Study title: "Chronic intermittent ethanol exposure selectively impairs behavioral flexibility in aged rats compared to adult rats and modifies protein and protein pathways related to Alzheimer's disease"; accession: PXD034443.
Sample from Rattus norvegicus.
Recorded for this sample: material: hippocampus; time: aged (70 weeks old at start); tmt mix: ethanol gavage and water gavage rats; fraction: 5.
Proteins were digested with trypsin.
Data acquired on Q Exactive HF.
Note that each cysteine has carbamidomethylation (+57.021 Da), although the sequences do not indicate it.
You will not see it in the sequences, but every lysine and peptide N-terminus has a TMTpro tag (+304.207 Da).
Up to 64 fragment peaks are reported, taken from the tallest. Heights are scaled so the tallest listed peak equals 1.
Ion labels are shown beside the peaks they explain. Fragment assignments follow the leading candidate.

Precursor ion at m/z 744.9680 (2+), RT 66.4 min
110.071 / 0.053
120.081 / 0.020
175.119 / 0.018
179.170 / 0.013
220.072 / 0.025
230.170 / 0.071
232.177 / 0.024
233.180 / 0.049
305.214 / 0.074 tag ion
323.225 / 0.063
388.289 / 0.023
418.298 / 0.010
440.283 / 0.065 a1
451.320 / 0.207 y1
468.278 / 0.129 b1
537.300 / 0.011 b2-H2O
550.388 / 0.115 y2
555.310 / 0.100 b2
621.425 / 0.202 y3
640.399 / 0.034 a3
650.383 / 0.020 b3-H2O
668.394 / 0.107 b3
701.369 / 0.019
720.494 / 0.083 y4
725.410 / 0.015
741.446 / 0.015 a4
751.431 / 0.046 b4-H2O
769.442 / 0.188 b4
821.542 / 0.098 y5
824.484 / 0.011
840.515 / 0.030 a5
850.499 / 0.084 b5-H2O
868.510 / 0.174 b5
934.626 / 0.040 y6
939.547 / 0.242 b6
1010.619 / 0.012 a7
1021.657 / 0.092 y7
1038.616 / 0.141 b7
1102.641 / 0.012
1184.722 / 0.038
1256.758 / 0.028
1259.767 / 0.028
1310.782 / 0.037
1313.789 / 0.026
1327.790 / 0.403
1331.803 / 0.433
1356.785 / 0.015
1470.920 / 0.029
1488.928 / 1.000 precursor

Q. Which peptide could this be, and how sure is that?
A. YSLTVAVK
Probability: 0.99

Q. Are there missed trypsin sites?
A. No missed sites.